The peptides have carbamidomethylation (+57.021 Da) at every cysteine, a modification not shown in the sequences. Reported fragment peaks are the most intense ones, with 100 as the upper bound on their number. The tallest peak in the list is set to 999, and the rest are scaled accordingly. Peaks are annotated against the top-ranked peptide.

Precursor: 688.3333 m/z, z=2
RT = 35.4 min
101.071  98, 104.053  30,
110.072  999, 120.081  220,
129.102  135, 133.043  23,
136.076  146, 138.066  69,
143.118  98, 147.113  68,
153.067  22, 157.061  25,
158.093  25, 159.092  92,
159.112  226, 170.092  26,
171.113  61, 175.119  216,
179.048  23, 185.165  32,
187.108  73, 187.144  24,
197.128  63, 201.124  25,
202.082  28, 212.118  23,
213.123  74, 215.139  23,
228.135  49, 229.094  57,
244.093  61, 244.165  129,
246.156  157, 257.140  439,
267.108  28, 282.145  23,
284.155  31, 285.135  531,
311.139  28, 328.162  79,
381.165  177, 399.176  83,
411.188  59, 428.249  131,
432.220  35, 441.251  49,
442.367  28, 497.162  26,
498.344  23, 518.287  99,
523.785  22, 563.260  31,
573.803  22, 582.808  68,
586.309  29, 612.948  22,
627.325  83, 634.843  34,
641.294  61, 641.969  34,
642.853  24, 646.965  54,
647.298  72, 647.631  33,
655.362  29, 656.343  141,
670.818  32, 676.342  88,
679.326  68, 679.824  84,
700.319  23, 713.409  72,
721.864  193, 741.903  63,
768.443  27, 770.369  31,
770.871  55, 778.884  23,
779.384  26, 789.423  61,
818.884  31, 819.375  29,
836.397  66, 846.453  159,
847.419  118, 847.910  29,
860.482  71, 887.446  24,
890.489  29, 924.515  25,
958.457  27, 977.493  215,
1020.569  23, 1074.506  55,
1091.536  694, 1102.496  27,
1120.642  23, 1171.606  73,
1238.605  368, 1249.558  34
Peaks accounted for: {"y1": 175.119, "y2": 246.156, "y4": 432.220, "y5": 563.260, "y6": 676.342, "y7": 789.423, "y8": 846.453, "y9": 977.493, "y10": 1091.536, "y11": 1238.605, "b2": 285.135, "b3": 399.176, "b6": 700.319, "y1-17": 158.093, "y10-17": 1074.506, "b3-18": 381.165, "a2": 257.140, "precursor-18^2+": 679.326, "precursor-17^2+": 679.824, "int GL-28": 143.118, "int GL": 171.113, "imm M": 104.053, "imm H": 110.072, "imm F": 120.081}
Interpretation: HFNMGLLMGEAR [secure, 99%]
PTMs: none
Elemental formula: C59H94N18O16S2
Calculated monoisotopic mass: 1374.6537 Da
Matched intensity: 55%
Bond coverage: 10 of 11

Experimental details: The sample originates from Homo sapiens. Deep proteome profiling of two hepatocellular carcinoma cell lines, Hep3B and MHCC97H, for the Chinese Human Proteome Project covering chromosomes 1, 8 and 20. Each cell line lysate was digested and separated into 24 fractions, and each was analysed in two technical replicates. Sample conditions: run type: fraction series; strain: Hep3B; material: cells; health: hepatocellular carcinoma; method: Q Exactive, data-dependent LC-MS/MS; fraction: fraction 15. The fragmentation method was HCD.